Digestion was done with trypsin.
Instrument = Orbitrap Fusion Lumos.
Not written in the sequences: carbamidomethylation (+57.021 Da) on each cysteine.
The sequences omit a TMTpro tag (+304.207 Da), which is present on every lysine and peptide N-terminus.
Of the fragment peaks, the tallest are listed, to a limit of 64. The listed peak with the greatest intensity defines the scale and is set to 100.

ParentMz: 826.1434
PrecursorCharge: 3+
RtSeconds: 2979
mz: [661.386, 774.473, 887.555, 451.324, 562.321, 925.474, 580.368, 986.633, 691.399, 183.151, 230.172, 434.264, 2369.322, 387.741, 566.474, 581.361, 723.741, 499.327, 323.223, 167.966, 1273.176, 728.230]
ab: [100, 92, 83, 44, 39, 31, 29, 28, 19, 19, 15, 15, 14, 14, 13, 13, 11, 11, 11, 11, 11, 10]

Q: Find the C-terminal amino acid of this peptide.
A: That is lysine (K).

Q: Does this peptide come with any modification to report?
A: No.

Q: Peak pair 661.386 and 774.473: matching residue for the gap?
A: Subtraction gives 113.087, which matches the residue mass of leucine or isoleucine (L/I) (113.084).

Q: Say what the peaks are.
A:
ion	m/z
b1	434.264
y1	451.324
b2	562.321
y2	580.368
b3	661.386
y3-NH3	691.399
b4	774.473
b5	887.555
y5	925.474
b6	986.633

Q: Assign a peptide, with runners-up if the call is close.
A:
#1 EQVLLVPLGQGLGCQEK (high, 99%)

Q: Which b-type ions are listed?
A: b1, b2, b3, b4, b5 and b6.

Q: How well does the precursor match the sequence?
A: Expected m/z 826.1412; deviation +2.7 ppm.

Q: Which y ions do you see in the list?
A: y1, y2 and y5.

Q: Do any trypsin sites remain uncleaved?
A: No site was missed.